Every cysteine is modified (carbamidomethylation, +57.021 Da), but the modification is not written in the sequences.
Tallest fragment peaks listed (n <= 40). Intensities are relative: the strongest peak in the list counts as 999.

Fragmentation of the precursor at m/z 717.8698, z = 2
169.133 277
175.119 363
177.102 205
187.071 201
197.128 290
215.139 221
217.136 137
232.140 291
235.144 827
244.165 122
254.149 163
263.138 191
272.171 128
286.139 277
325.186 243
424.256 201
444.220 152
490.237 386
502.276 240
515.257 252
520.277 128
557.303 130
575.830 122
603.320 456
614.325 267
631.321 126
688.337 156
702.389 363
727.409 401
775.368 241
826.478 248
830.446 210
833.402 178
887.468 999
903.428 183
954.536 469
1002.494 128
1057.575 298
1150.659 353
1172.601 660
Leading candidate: YVDGLGQVISNGGR
Reliability: confident, 99%
Modified residues: none
Theoretical neutral mass: 1433.7263 Da
Precursor mass error: -0.9 ppm
Bond coverage: 9 of 13
Protein: Glycolate oxidase, GlcE subunit (glcE, Q5LMT3)
Protein positions: 125-138
Precursor neutral mass: 1433.725 Da
Residues the ladder does not order: Y1-V2, G4-L5, S10-G12
Assignments: y9 at 887.468, a2 at 235.144, y12 at 1172.601, y6 at 603.320, y5 at 490.237, y1 at 175.119, y7 at 702.389, y11 at 1057.575, y2 at 232.140, y8 at 830.446, b2 at 263.138
Looks chimeric with: GEVPVGAVIVAPDGR/2 at m/z 718.40, with b2 at 187.071, b3 at 286.139, y4 at 444.220, y5 at 515.257, y6 at 614.325, y7 at 727.409, y8 at 826.478, y10 at 954.536, y12 at 1150.659

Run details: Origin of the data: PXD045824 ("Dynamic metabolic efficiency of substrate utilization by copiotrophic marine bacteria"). The study's record names Alteromonas macleodii and Ruegeria pomeroyi DSS-3. The proteins were cleaved with trypsin. The measurements were made on Orbitrap Fusion.